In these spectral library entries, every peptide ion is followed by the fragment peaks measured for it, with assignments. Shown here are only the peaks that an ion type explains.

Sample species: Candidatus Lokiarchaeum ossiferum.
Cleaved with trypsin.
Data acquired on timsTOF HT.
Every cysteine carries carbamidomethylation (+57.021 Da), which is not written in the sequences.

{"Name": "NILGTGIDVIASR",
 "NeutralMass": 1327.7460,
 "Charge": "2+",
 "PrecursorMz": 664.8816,
 "mass": [200.141, 341.216, 446.267, 542.319, 542.810, 545.337, 551.320, 660.366, 773.446, 830.476, 931.523, 932.527, 970.537, 988.545, 1101.628],
 "relInt": [50, 171, 57, 46, 95, 218, 63, 360, 115, 514, 126, 127, 96, 999, 846],
 "assignment": ["a2", "b3", "y4", "y11-18^2", "y11-17^2", "y5", "y11^2", "y6", "y7", "y8", "y9", "y9 isotope", "y10-18", "y10", "y11"]}
Match confidence: secure